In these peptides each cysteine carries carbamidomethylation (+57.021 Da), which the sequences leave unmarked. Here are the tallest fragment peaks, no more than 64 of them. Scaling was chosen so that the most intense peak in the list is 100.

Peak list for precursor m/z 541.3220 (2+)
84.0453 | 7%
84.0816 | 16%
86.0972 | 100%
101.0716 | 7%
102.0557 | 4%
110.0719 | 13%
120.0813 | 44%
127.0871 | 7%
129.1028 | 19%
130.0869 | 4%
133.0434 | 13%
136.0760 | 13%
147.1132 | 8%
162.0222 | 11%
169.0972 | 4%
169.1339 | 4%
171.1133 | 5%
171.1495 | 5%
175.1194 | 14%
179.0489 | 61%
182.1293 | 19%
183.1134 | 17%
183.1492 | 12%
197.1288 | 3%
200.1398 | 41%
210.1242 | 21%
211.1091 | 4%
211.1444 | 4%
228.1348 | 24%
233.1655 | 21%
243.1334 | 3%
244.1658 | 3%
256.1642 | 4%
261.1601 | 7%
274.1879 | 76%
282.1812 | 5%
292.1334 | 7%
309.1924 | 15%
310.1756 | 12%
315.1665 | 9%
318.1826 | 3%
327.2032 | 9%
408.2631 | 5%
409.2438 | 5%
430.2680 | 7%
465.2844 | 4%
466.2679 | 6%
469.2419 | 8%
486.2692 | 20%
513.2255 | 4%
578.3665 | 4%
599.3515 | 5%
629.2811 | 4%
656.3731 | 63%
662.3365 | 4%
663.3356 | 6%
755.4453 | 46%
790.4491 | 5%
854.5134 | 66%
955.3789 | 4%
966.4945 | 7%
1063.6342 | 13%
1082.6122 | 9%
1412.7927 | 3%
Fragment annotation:
m/z 175.1194: y1
m/z 274.1879: y2
m/z 486.2692: y4
m/z 599.3515: y5
m/z 656.3731: y6
m/z 755.4453: y7
m/z 854.5134: y8
m/z 228.1348: b2
m/z 327.2032: b3
m/z 469.2419: y4-NH3
m/z 210.1242: b2-H2O
m/z 211.1091: b2-NH3
m/z 309.1924: b3-H2O
m/z 310.1756: b3-NH3
m/z 408.2631: b4-H2O
m/z 409.2438: b4-NH3
m/z 465.2844: b5-H2O
m/z 466.2679: b5-NH3
m/z 578.3665: b6-H2O
m/z 790.4491: b8-H2O
m/z 101.0716: a1
m/z 200.1398: a2
m/z 171.1133: GL internal
m/z 183.1492: LP-CO internal
m/z 211.1444: LP internal
m/z 256.1642: VVG internal
m/z 84.0453: imm. Q-NH3
m/z 86.0972: imm. L/I
Matches:
1) QVVVGLPDVR, 99%
Modified residues: none | Calculated monoisotopic mass: 1080.6291 Da | Error: +0.3 ppm | Cleavages seen: 7 of 9 | Observed mass: 1080.629 Da | Residues whose order the peaks leave open: Q1-V2, P7-D8

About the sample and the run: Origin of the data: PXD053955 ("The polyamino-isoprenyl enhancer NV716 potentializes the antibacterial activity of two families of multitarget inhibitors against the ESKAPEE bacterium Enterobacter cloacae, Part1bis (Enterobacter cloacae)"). Organism(s): Enterobacter cloacae. Conditions of this sample: strain: ATCC 23355; material: cell lysate; extract: streptavidin enrichment of click-labelled proteins. The sample was digested using trypsin. The instrument in this experiment was Q Exactive Plus. Processing: isotope clusters collapsed and converted to charge 1; other peaks left as measured.